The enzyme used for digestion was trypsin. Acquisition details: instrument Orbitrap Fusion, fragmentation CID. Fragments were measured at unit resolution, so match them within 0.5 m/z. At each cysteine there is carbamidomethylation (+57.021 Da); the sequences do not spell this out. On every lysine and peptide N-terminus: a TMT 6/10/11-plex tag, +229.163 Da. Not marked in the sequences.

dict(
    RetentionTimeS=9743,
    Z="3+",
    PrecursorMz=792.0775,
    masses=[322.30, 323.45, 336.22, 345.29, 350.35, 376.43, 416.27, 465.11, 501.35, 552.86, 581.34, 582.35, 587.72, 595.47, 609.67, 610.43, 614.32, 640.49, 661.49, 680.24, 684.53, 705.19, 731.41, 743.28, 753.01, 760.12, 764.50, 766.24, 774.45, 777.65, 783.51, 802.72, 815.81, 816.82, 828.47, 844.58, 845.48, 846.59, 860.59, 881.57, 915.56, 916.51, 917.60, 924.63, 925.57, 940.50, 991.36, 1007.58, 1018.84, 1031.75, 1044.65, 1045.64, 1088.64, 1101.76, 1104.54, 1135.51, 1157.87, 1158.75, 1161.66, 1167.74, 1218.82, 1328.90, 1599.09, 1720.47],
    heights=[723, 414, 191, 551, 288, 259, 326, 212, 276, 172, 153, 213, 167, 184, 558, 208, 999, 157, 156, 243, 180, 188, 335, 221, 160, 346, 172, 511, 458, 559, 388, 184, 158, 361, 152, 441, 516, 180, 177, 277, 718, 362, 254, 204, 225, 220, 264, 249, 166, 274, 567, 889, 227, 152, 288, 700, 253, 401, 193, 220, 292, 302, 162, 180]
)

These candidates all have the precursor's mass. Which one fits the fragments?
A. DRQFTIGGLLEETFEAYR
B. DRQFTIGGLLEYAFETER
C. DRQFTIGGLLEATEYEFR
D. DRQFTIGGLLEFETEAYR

C. Ion types: b and y; matched: 11 for A, 10 for B, 15 for C and 10 for D.

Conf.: 99%
Peak annotations: y2 322.30, b1 345.29, b2 501.35, b8++ 552.86, b9++ 609.67, y4 614.32, y5 743.28, b12++ 766.24, b13++ 816.82, y6 844.58, b5-NH3 860.59, y7 915.56, y7 iso1 916.51, y8 1044.65, b8 1104.54, y9 1157.87, y14 1599.09